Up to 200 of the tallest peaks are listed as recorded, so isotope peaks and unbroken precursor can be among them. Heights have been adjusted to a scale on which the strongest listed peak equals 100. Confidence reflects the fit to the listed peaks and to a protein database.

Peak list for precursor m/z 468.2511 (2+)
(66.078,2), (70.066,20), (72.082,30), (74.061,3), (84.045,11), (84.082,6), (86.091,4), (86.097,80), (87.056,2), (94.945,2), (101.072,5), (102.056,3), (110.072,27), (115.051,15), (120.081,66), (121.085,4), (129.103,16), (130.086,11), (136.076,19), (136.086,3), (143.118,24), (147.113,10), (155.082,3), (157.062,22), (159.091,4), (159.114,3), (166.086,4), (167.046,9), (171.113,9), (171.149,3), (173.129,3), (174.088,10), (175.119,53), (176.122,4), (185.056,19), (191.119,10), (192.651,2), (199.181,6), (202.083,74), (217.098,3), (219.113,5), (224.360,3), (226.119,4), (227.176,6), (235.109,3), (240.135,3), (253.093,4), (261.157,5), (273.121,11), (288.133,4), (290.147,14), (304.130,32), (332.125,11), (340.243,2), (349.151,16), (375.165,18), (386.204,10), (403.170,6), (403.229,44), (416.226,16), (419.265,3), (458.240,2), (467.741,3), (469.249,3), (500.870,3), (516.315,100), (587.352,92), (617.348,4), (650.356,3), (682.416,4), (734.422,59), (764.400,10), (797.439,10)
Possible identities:
1) SNFALLDR - 0.99
PTMs: none | Calculated monoisotopic mass: 934.4872 Da | Error: +0.4 ppm | Matched intensity: 64% | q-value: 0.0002 | From protein: PCI domain-containing protein (SMACR_03664, A0A8S9A1V5) | Species: Sordaria macrospora
Explained peaks: 516.315 y(4) | 587.352 y(5) | 86.097 L/I immonium | 202.083 b(2) | 120.081 F immonium | 734.422 y(6) | 175.119 y(1) | 403.229 y(3) | 185.056 b(2)-NH3 | 349.151 b(3) | 416.226 y(7)-NH3^2+ | 290.147 y(2) | 332.125 b(3)-NH3 | 273.121 y(2)-NH3 | 191.119 internal FA-CO | 386.204 y(3)-NH3 | 174.088 a(2) | 199.181 internal LL-CO | 227.176 internal LL | 219.113 internal FA | 176.122 y(1) iso1 | 121.085 F immonium iso1 | 87.056 N immonium

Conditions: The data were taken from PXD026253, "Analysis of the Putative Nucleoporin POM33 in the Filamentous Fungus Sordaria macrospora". Sample origin: Sordaria macrospora. Sample conditions: material: mycelium; medium: biomalt maize medium (BMM), liquid; time: 3 days growth; extract: anti-TagRFP-T pulldown, in-gel tryptic digest. Digested with trypsin. Spectrometer: Q Exactive HF. Fragment m/z values are singly charged equivalents where a charge could be assigned, and as recorded otherwise.